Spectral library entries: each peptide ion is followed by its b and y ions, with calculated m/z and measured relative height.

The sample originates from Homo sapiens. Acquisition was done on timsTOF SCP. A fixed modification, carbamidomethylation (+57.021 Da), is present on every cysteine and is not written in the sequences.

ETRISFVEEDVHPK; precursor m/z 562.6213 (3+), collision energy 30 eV
240.650  677 "y4++"
244.166  563 "y2"
381.224  532 "y3"
387.199  494 "b3"
427.206  943 "y7++"
480.293  513 "y4"
481.751  886 "b8++"
500.283  411 "b4"
546.272  1000 "b9++"
550.275  63 "y9++"
587.315  525 "b5"
595.320  684 "y5"
650.333  316 "y11++"
724.362  709 "y6"
734.383  532 "b6"
833.452  513 "b7"
853.405  209 "y7"
952.473  386 "y8"
962.494  456 "b8"

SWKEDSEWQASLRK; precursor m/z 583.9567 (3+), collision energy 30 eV
252.169  593 "y4++"
274.119  379 "b2"
287.687  335 "y5++"
303.214  484 "y2"
323.645  488 "b5++"
351.716  544 "y6++"
402.214  113 "b3"
416.298  444 "y3"
503.330  351 "y4"
524.722  423 "b8++"
552.793  500 "y9++"
574.367  899 "y5"
588.751  419 "b9++"
610.307  169 "y10++"
646.283  177 "b5"
674.828  460 "y11++"
702.426  1000 "y6"
733.315  226 "b6"
738.876  444 "y12++"
831.915  456 "y13++"
862.358  335 "b7"
888.505  157 "y7"
1017.548  270 "y8"
1048.437  339 "b8"
1247.533  492 "b10"

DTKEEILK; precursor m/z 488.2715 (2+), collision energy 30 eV
260.197  283 "y2"
345.177  433 "b3"
373.281  433 "y3"
474.219  345 "b4"
502.324  430 "y4"
603.262  1000 "b5"
631.366  853 "y5"
716.346  283 "b6"
759.461  468 "y6"
829.430  311 "b7"
860.509  280 "y7"

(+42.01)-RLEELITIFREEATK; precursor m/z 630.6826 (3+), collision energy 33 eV
221.126  364 "b3++"
367.196  237 "y6++"
440.730  404 "y7++"
441.246  763 "b3"
449.256  619 "b7++"
497.272  338 "y8++"
733.384  426 "y6"
872.467  474 "b14++"
880.452  768 "y7"
897.504  1000 "b7"
993.536  653 "y8"
1010.588  316 "b8"

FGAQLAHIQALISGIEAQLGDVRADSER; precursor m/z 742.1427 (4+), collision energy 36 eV
205.097  155 "b2"
276.134  294 "b3"
391.194  458 "y3"
404.193  310 "b4"
416.717  59 "y7++"
474.231  341 "y8++"
483.761  443 "b9++"
502.741  399 "y9++"
506.221  331 "y4"
517.277  118 "b5"
519.280  1000 "b10++"
559.283  483 "y10++"
575.822  406 "b11++"
588.314  226 "b6"
623.313  557 "y11++"
632.364  192 "b12++"
658.831  378 "y12++"
723.353  421 "y13++"
725.373  384 "b7"
760.933  433 "b15++"
779.895  393 "y14++"
808.405  765 "y15++"
832.427  365 "y7"
838.457  183 "b8"
851.921  480 "y16++"
908.463  403 "y17++"
965.005  393 "y18++"
966.516  170 "b9"
1000.524  455 "y19++"
1010.055  198 "b20++"
1037.553  341 "b10"
1064.553  241 "y20++"
1150.637  170 "b11"

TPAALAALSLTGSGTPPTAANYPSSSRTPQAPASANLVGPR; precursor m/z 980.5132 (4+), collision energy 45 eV
341.182  813 "b4"
428.262  398 "y4"
454.266  500 "b5"
491.277  813 "y10++"
525.303  542 "b6"
596.340  410 "b7"
709.424  452 "b8"
796.456  464 "b9"
884.495  434 "y9"
898.474  645 "y18++"
947.000  1000 "y19++"
981.548  247 "y10"
1010.588  325 "b11"
1085.554  584 "y21++"
1121.072  199 "y22++"
1255.641  247 "y25++"
1304.167  404 "y26++"
1312.711  560 "b15"

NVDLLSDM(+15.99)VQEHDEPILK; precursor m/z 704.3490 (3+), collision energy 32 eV
214.119  114 "b2"
329.146  1000 "b3"
442.230  611 "b4"
470.334  581 "y4"
555.314  359 "b5"
599.376  503 "y5"
642.346  431 "b6"
677.837  659 "y11++"
735.351  533 "y12++"
778.867  659 "y13++"
835.409  473 "y14++"
851.462  605 "y7"
891.951  611 "y15++"
949.464  617 "y16++"
980.505  54 "y8"
1131.535  353 "b10"

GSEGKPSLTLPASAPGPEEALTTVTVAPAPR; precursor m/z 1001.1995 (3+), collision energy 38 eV
272.172  632 "y2"
440.262  1000 "y4"
459.220  66 "b5"
511.299  440 "y5"
610.367  639 "y6"
613.325  843 "b13++"
648.843  596 "b14++"
663.375  331 "y13++"
711.415  639 "y7"
725.880  825 "b16++"
756.389  313 "b8"
776.422  512 "y15++"
810.483  205 "y8"
853.460  566 "y17++"
857.436  524 "b9"
888.978  416 "y18++"
903.449  735 "b19++"
911.531  536 "y9"
932.494  566 "y19++"
938.968  922 "b20++"
970.520  470 "b10"
995.510  735 "b21++"
1012.579  229 "y10"
1046.034  404 "b22++"
1067.573  319 "b11"
1073.081  114 "y22++"
1096.558  60 "b23++"
1146.092  494 "b24++"
1196.700  259 "y12"
1225.642  307 "b13"
1246.150  614 "b26++"
1296.679  301 "b14"

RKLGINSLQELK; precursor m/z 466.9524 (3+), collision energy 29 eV
260.197  645 "y2"
315.695  711 "y5++"
341.722  1000 "b6++"
389.239  483 "y3"
455.309  819 "b4"
505.809  745 "b9++"
517.298  597 "y4"
568.393  537 "b5"
630.382  832 "y5"
682.436  60 "b6"
717.414  725 "y6"
769.468  510 "b7"
831.457  235 "y7"
882.552  369 "b8"